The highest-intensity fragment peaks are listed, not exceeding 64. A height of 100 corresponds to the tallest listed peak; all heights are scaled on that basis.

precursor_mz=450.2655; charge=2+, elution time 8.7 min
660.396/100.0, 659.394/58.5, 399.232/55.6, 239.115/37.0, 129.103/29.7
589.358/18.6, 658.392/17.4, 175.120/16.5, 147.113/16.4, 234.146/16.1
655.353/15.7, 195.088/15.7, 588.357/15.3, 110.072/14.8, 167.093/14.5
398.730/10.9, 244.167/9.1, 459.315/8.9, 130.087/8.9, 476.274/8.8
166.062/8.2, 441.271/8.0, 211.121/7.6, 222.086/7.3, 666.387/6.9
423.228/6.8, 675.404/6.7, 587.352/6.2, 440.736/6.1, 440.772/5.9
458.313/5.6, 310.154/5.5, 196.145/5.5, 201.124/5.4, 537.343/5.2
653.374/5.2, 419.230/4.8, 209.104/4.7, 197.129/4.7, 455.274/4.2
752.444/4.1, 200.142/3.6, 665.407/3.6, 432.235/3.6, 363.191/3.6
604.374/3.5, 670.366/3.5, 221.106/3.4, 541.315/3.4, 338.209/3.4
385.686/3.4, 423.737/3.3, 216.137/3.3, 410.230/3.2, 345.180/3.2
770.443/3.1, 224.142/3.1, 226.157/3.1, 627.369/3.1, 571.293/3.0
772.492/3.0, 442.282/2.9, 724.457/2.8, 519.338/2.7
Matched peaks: [(129.103, "y1-H2O+"), (130.087, "y1-NH3+"), (147.113, "y1+"), (197.129, "a2+"), (216.137, "y2-H2O+"), (234.146, "y2+"), (338.209, "y6++"), (345.180, "y3-H2O+"), (363.191, "y3+"), (476.274, "y4+"), (519.338, "b5-H2O+"), (537.343, "b5+"), (587.352, "y5-NH3+"), (604.374, "y5+"), (658.392, "y6-NH3+"), (666.387, "b6+"), (675.404, "y6+")]
Candidate: (-17.03)-QLAKLESK (probable, 90%)
Modifications: cyclisation to pyroglutamate on the N-terminus
Molecular formula: C40H70N10O13
Calculated mass: 898.5124 Da
Error: +4.5 ppm
Backbone bonds with an ion: 6 of 7

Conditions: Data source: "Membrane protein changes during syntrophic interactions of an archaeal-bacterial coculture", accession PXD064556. The study's record names Nitratidesulfovibrio vulgaris str. Hildenborough and Methanococcus maripaludis S2. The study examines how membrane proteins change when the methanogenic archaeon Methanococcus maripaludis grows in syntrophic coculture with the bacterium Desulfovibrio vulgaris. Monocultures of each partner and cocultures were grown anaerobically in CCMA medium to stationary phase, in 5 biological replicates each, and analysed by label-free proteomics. Conditions of this sample: material: whole cells; medium: CCMA medium, anaerobic, 37 °C; time: stationary phase. Proteins were digested with trypsin. Recorded with HCD fragmentation (instrument: Orbitrap Exploris 480).